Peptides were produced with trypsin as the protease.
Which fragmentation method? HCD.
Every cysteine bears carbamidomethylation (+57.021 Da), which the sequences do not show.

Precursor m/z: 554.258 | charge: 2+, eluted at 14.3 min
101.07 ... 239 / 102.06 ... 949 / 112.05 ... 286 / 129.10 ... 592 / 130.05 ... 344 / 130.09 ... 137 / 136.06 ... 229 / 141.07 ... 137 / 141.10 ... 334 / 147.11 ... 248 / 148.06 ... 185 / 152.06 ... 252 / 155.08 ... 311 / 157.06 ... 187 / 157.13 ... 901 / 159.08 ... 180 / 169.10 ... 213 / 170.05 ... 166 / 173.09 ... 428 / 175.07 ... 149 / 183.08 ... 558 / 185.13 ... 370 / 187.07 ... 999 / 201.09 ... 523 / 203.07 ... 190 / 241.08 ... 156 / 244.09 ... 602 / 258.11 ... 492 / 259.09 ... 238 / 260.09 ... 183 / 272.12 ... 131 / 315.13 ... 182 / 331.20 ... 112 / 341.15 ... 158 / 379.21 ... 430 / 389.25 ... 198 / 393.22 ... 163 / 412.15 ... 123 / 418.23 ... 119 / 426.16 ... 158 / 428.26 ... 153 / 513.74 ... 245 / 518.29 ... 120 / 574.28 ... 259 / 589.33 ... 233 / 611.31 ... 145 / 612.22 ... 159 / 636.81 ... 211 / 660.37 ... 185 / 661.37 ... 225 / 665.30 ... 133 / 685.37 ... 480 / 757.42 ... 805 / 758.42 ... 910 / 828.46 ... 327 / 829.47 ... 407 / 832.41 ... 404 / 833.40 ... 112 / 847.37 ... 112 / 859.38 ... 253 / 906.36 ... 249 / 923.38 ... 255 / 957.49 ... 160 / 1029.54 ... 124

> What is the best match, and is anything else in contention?
ALSRQEM[Oxidation]QE, 0.99

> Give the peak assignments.
m/z 148.06: y1
m/z 923.38: y7
m/z 185.13: b2
m/z 428.26: b4
m/z 685.37: b6
m/z 832.41: b7
m/z 130.05: y1-H2O
m/z 258.11: y2-H2O
m/z 259.09: y2-NH3
m/z 906.36: y7-NH3
m/z 157.13: a2
m/z 101.07: Imm-Q
m/z 102.06: Imm-E